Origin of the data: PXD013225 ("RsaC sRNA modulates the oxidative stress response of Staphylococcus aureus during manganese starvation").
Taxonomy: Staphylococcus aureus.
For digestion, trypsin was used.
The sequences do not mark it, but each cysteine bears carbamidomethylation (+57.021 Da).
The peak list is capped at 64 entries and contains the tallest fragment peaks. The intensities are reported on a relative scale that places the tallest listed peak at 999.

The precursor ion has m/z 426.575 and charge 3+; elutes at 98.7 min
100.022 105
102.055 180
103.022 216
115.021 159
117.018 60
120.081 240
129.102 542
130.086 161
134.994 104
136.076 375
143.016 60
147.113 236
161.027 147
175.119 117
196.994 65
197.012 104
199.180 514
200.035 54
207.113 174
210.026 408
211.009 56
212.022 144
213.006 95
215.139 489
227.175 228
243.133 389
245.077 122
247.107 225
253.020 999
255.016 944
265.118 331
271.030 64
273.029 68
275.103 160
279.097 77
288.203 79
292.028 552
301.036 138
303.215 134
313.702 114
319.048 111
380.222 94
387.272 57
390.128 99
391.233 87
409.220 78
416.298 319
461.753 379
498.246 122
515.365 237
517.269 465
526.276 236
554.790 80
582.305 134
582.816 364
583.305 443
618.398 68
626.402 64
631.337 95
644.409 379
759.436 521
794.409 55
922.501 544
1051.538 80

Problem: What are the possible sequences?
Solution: ILEYDEVLRK (very high)

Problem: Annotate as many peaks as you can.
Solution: [(922.501, "y7"), (129.102, "y1-H2O"), (759.436, "y6"), (199.180, "a2"), (517.269, "y8-H2O++"), (461.753, "y7++"), (644.409, "y5"), (136.076, "Imm-Y"), (582.816, "y9++"), (416.298, "y3"), (515.365, "y4"), (526.276, "y8++"), (147.113, "y1"), (227.175, "b2"), (102.055, "Imm-E"), (130.086, "y1-NH3"), (303.215, "y2"), (313.702, "y5-H2O++"), (380.222, "y6++"), (1051.538, "y8"), (626.402, "y5-H2O")]

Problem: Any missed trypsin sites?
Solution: Missed sites: 1, after R9.

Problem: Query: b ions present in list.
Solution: b2.

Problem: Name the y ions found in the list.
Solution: y1, y2, y3, y4, y5, y6, y7, y8 and y9.

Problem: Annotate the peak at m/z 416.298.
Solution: m/z 416.298 is assigned as y3, that is, the last 3 residues (LRK), charge 1+.